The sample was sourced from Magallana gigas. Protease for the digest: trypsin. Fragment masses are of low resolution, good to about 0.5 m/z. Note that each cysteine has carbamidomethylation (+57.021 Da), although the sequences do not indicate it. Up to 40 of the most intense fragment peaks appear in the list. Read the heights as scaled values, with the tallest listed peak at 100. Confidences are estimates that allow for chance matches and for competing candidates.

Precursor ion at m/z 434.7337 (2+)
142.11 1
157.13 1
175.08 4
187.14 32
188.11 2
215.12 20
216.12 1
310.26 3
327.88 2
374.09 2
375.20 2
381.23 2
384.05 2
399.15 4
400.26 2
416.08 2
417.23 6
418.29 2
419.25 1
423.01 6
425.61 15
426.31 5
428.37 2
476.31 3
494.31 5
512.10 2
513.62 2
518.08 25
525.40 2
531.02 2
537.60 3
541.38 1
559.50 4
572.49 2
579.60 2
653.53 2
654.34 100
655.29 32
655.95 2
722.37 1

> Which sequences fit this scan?
1) TICLAYK	99%

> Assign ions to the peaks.
  187.14 a2
  215.12 b2
  310.26 y2
  375.20 b3
  381.23 y3
  425.61 precursor-H2O 2+
  476.31 y4-H2O
  494.31 y4
  654.34 y5
  655.29 y5 isotope
  722.37 b6

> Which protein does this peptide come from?
Calcium-transporting ATPase (CGI_10023684, K1QZU8), residues 623 to 629 (other genes whose proteins hold it: 1).

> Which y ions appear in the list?
y2, y3, y4 and y5.

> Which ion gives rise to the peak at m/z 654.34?
m/z 654.34 represents y5, namely the last 5 residues (CLAYK), charge 1+.

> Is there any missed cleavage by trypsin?
Missed sites: 0.